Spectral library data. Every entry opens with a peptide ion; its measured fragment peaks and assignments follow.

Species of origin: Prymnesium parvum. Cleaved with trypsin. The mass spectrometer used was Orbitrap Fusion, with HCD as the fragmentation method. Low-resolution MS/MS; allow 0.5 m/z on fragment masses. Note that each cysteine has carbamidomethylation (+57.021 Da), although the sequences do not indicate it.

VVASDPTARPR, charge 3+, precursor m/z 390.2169
110.14 51
112.15 56
120.13 245
129.18 223
130.10 202
131.09 89
136.05 38
141.11 106
143.14 92
147.10 215
157.08 61
158.15 47
159.16 69
169.17 50
171.14 662 a2
173.15 41
175.19 240 y1
185.17 49
187.09 68
191.18 57
199.18 178 b2
201.11 69
203.07 40
205.05 69
212.13 146
213.22 47
215.15 37
218.14 38
233.19 42
240.19 101
255.16 40
256.13 58
258.11 53
270.10 40 b3
272.21 114 y2
276.17 72
304.14 91
327.26 73
340.25 73
340.72 120
349.22 999 y6++
349.73 48
358.20 103
363.20 150
372.22 83
426.30 60
440.21 42
450.24 56 y8++
476.28 128
476.82 53
482.30 89 y4-NH3
485.82 304 y9++
491.27 82
492.24 40
499.33 44 y4
535.25 69
541.39 89
583.33 118
600.46 58 y5
632.37 75
642.38 68
648.37 44
680.38 144
697.43 141 y6
Estimated probability: 99%

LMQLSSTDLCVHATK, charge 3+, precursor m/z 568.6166
132.96 121
136.03 286
141.12 91
147.16 561 y1
159.16 536
169.15 999
173.06 157
175.08 192
183.13 138
185.16 166
187.01 95
197.14 104
199.12 113
201.14 94
214.15 303
215.16 123
217.17 749 a2
227.15 132 b2-H2O
228.13 108
232.09 108
242.08 192
244.13 112
245.03 230 b2
248.13 166 y2
260.06 253
265.17 105
272.08 279
286.13 84
293.10 86
298.15 106
311.19 100
312.19 95
319.19 169 y3
329.14 121
333.20 271
373.18 255 b3
383.11 122
417.17 158
432.27 223
435.21 197
456.15 174 y4
457.24 91
472.15 112 y8++
522.83 109 y9++
546.31 90
555.45 113 y5
564.25 99
566.28 110 y10++ or b10-H2O++
609.83 158 y11++
622.33 84
648.28 194
715.36 309 y6
721.33 132
721.78 85
777.53 84
787.44 98
828.45 190 y7
943.41 176 y8
943.75 98
1039.54 93
1044.59 153 y9
1131.50 114 y10
1218.67 245 y11
1331.66 90 y12
Estimated probability: 99%

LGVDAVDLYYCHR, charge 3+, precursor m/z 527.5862
129.02 423
130.13 104
136.11 380 imm(Y)
143.14 390 a2
147.12 85
155.08 105
157.01 198
158.10 382 y1-NH3
159.06 390
169.15 142
171.14 382 b2
175.16 308 y1
185.18 126
187.12 381
200.93 69
215.18 191
219.12 188
225.10 110
229.19 100
239.20 70
241.25 91
246.08 86
249.29 89
258.14 67
270.25 65 b3
272.10 281
286.18 339
312.24 110 y2
315.26 112
339.10 67
343.12 297 y7+++
353.12 69
357.18 78 a4
385.12 68 b4
397.05 94
401.27 160
437.31 114
456.15 76
458.35 64
459.39 66
472.24 253 y3
510.29 140
513.83 100 y7++
563.30 68 y8++
580.34 148
598.97 63 y9++
609.19 208
623.18 74
635.31 583 y4
656.32 79 y10++
679.55 70
692.41 67
708.34 77
734.38 63 y12++
753.28 70
776.43 207
780.39 128 y5-H2O
798.44 619 y5
868.32 154
911.46 248 y6
1026.46 999 y7
1125.62 208 y8
1196.32 87
1311.61 93 y10
Estimated probability: 99%

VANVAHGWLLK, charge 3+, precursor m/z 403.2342
110.08 121 imm(H)
120.07 21
127.09 32
129.11 154 y1-H2O
130.12 144
132.12 30
136.08 19
141.07 56
142.08 38
143.16 93 a2
147.15 118 y1
155.13 20
157.15 24
158.11 361
159.16 128
169.07 51
170.07 26
171.12 64 b2
175.15 152
183.13 30
185.21 33
186.15 239
187.11 48
195.06 32
201.13 27
203.17 634
209.13 41
214.18 33
215.11 23
225.96 21
231.10 79
240.10 29
244.16 57
257.20 65 a3
260.21 65 y2
274.23 999
274.67 38
279.63 34
285.14 61 b3
288.14 120 b6-NH3++ or b6-H2O++
302.15 42
357.14 34
381.18 42
388.22 19
389.24 89
401.06 20
442.21 61
443.30 31
452.09 31
494.22 25
545.26 20
558.37 31
575.28 402
607.33 22
616.35 61 y5
665.33 20
674.38 121
678.42 27
684.37 20
708.41 19
736.34 29
753.64 45
824.47 75 y7
849.35 24
Estimated probability: 99%

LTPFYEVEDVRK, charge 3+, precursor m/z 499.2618
125.17 118
129.16 100 y1-H2O
130.14 77
136.10 178 imm(Y)
142.18 291
147.12 63 y1
152.14 160 y2++
157.19 50
158.16 44
159.14 57
169.16 215
171.10 69
175.14 127
185.20 151
187.23 412 a2
196.14 58
197.10 92 b2-H2O
199.17 64
201.61 53 y3++
213.09 342
214.21 44
215.11 262 b2
217.14 619
219.18 43
227.22 81
245.14 373
255.21 46
274.23 109
283.23 150
288.24 52
293.11 113
294.27 44
303.12 48 y2
311.13 46
312.15 135 b3
340.11 44
343.74 139
389.19 44
402.34 461 y3
403.05 54
408.16 141
427.91 126 y10+++
440.27 79
490.34 186 b8++
509.13 43
517.33 180 y4
518.24 46 y4 M+1
519.24 72 y8++
537.29 205
544.31 83
559.40 46
571.32 87
592.80 127 y9++
617.36 43
641.31 125 y10++
646.35 243 y5
686.40 999
745.48 271 y6
746.58 49 y6 M+1
856.42 47
874.53 307 y7
909.51 74
1037.56 484 y8
1184.62 120 y9
Estimated probability: 99%